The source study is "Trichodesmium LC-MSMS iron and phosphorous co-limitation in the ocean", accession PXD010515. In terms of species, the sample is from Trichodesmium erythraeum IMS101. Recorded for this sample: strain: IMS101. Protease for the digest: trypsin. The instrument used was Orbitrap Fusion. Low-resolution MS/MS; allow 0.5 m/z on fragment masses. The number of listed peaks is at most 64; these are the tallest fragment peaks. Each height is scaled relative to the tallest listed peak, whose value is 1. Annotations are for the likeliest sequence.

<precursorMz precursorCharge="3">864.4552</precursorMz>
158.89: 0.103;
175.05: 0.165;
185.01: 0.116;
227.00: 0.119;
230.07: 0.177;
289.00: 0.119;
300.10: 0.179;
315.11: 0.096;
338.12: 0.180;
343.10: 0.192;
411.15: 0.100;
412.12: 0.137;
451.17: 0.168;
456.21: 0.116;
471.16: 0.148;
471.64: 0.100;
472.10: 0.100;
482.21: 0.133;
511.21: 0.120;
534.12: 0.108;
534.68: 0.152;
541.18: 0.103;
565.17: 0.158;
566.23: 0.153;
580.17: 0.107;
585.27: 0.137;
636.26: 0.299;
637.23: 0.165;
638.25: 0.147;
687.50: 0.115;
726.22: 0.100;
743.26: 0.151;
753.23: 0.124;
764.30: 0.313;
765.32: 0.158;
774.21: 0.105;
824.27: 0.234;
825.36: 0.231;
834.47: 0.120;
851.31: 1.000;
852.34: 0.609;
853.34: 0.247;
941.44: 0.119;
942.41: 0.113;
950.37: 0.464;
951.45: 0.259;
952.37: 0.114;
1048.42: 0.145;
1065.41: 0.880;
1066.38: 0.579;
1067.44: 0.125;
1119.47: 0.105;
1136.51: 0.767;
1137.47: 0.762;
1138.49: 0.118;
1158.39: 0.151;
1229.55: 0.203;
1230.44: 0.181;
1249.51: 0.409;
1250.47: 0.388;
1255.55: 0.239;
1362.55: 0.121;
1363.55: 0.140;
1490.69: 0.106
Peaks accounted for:
y1	175.05
y2	338.12
y3	451.17
y4	565.17
y5	636.26
y6	764.30
y7	851.31
y8	950.37
y9	1065.41
y10	1136.51
y11	1249.51
y12	1362.55
y14	1490.69
b2	158.89
b3	230.07
b4	343.10
b5	456.21
b6	585.27
b8	743.26
b10	941.44
b12	1158.39
b12^2	580.17
b13	1229.55
y9-NH3	1048.42
y10-NH3	1119.47
b9-H2O	824.27
a4	315.11
y5+i	637.23
y6+i	765.32
y7+i	852.34
y8+i	951.45
y9+i	1066.38
b13+i	1230.44
y11+i	1250.47
Proposed peptide: TGALLEASVVC(+57.02)GAILADVSQANLYR
ID confidence: confident, 99%
Mods: carbamidomethylation on C11; Explained intensity: 67%; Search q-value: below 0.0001; Protein's organism: Trichodesmium erythraeum; Order not fixed by the main ion series: T1-G2, A7-S8